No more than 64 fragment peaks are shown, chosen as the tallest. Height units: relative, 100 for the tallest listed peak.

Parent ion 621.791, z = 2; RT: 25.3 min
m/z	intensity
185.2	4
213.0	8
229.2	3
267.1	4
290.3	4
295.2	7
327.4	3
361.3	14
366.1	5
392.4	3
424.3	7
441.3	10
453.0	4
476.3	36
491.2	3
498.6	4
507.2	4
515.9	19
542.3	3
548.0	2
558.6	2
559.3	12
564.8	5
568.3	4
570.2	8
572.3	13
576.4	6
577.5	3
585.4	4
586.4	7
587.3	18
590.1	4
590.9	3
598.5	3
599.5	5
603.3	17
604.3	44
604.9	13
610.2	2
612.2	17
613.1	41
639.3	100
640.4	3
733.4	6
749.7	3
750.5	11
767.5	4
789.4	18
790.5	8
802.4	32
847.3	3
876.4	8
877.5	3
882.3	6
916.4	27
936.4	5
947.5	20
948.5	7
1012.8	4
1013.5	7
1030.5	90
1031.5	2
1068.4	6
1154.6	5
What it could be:
  VLNNYYDADR | 99%
Modifications: none
Bonds covered: 9 of 9
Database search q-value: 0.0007
Fragment annotation: y2+ +DR at 290.3, y3+ +A at 361.3, y4+ +D at 476.3, y5+ +Y at 639.3, y6+ +Y at 802.4, y7+ +N at 916.4, y8+ +N at 1030.5, y8++ at 515.9, y9++ +L at 572.3, b3+ +VLN at 327.4, b4+ +N at 441.3, b5+ +Y at 604.3, b6+ +Y at 767.5, b9+ +DAD at 1068.4, y8-NH3+ at 1013.5, b4-NH3+ at 424.3, b5-H2O+ at 586.4, b5-NH3+ at 587.3, b6-NH3+ at 750.5, b8-NH3+ at 936.4, a2+ at 185.2, precursor-H2O++ at 613.1, y5+ isotope at 640.4, y8+ isotope at 1031.5

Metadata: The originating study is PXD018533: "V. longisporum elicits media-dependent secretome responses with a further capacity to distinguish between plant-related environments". Sample from Verticillium longisporum. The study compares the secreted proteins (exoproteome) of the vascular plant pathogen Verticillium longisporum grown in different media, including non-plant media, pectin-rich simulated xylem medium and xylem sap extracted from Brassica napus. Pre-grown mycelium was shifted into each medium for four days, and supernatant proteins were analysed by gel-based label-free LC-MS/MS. Recorded for this sample: strain: Vl43; material: culture supernatant (exoproteome); medium: simulated xylem medium; time: 4 days in test medium after 4 days pre-culture. Proteolysis was carried out with trypsin. Precursors were fragmented using CID; instrument: LTQ Orbitrap Velos. Expect fragment mass errors of up to 0.5 m/z.